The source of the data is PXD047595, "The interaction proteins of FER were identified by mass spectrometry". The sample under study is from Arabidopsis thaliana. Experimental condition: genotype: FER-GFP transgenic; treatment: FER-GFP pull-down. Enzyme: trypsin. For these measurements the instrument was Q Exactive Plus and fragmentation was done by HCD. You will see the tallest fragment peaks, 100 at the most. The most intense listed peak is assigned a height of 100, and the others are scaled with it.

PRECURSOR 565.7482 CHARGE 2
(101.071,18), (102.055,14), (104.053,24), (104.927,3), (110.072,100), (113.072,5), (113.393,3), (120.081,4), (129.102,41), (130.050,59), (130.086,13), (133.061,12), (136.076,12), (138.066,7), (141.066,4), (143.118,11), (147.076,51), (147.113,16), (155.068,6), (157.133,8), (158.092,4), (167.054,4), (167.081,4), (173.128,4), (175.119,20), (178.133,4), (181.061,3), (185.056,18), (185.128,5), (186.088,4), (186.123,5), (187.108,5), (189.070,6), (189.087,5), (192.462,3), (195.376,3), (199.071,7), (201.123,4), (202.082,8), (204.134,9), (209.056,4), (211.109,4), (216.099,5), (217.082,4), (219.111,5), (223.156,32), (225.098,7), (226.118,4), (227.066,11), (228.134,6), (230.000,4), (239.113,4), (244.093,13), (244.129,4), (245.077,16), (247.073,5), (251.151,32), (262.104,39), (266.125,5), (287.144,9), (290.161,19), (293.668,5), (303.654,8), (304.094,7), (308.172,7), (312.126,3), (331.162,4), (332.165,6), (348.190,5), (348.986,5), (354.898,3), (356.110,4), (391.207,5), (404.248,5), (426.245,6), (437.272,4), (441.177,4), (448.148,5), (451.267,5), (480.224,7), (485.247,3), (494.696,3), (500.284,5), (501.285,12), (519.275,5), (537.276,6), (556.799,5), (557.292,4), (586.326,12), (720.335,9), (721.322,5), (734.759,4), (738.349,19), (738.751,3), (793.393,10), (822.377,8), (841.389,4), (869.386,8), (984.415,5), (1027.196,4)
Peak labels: 147.076 = y1 +Q, 262.104 = y2 +D, 251.151 = b2 +HI, 308.172 = b3 +G, 537.276 = b5 +TQ, 738.349 = b8 +SGG, 869.386 = b9 +M, 984.415 = b10 +D, 130.050 = y1-17, 244.093 = y2-18, 245.077 = y2-17, 290.161 = b3-18, 391.207 = b4-18, 519.275 = b5-18, 303.654 = b6-18^2+, 332.165 = b7-18^2+, 720.335 = b8-18, 721.322 = b8-17, 223.156 = a2, 189.070 = internal GM, 202.082 = internal SGG, 216.099 = internal QS, 247.073 = internal MD, 304.094 = internal GMD, 101.071 = Q immonium, 104.053 = M immonium, 110.072 = H immonium
Sequence: HIGTQSGGMDQ
Confidence in the match: very strong
Modifications: none
Elemental formula: C44H71N15O18S
Mass error: -0.3 ppm
Share of listed intensity explained: 51%
Bond coverage: 6 of 10
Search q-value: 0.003
Observed mass: 1129.482 Da
Cleavage: one end was not made by the enzyme